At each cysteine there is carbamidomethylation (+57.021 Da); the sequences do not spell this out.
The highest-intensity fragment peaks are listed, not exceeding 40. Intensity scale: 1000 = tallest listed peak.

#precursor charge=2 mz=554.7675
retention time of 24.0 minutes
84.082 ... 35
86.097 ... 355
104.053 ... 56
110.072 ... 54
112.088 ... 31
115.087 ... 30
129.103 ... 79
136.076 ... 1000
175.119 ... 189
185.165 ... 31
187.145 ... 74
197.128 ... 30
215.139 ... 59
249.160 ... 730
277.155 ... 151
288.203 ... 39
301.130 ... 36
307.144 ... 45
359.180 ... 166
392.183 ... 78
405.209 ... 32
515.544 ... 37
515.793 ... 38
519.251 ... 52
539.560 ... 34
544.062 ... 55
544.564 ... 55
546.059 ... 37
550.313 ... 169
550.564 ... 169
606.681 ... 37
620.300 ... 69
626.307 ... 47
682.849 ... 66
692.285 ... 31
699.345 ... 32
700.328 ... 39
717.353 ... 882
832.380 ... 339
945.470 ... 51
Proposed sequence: YLDPTNTER
Confidence: 99%
Calculated mass: 1107.5197 Da
Explained intensity: 76%
Protein: Leucine--tRNA ligase (leuS, Q0RCJ1)
Species: Frankia alni
Measured neutral mass: 1107.520 Da
Stretches of unproven order: T7-E8
Fragment ions: 136.076 imm Y; 717.353 y6; 249.160 a2; 86.097 imm L/I; 832.380 y7; 175.119 y1; 359.180 y6 2+; 277.155 b2; 392.183 b3; 620.300 y5; 519.251 y4; 945.470 y8; 700.328 y6-NH3; 699.345 y6-H2O; 405.209 y3; 112.088 imm R-NH3

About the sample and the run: Derived from Frankia alni ACN14a. Conditions of this sample: strain: ACN14a. Digestion of the proteins employed trypsin. Acquisition was done on Q Exactive.